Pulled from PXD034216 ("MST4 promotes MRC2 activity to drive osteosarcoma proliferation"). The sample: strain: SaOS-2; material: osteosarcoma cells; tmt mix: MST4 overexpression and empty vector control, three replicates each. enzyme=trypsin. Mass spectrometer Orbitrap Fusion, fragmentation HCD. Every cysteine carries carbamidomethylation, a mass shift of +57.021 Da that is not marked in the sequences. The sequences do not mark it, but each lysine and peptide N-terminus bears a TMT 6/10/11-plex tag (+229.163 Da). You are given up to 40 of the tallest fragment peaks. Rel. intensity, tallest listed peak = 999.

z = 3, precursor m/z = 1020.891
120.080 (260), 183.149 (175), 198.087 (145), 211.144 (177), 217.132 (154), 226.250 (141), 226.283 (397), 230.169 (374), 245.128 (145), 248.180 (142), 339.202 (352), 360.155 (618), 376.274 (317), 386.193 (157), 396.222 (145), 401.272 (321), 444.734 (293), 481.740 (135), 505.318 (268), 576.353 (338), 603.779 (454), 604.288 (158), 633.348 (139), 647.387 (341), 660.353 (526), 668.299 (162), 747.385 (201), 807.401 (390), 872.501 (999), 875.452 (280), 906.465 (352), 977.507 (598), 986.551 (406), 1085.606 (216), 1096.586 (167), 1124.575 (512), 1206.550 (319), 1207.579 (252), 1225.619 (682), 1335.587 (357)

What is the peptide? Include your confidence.
SSGTASSVAFTPLQGLEIVNPQAAEK
How sure: 99%

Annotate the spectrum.
- 872.501: y6
- 1225.619: b11
- 977.507: b9
- 1124.575: b10
- 986.551: y7
- 807.401: b7
- 230.169: cleaved tag
- 339.202: internal PLQ
- 906.465: b8
- 647.387: y4
- 576.353: y3
- 376.274: y1
- 505.318: y2
- 120.080: F immonium
- 1085.606: y8
- 211.144: internal PL
- 183.149: internal PL-CO
- 396.222: internal PLQG

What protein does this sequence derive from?
U4/U6 small nuclear ribonucleoprotein Prp31 (PRPF31, Q8WWY3), residues 445 to 470.

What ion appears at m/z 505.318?
m/z 505.318 is y2: the last 2 residues (EK), charge 1+.

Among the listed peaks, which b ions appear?
b7, b8, b9, b10 and b11.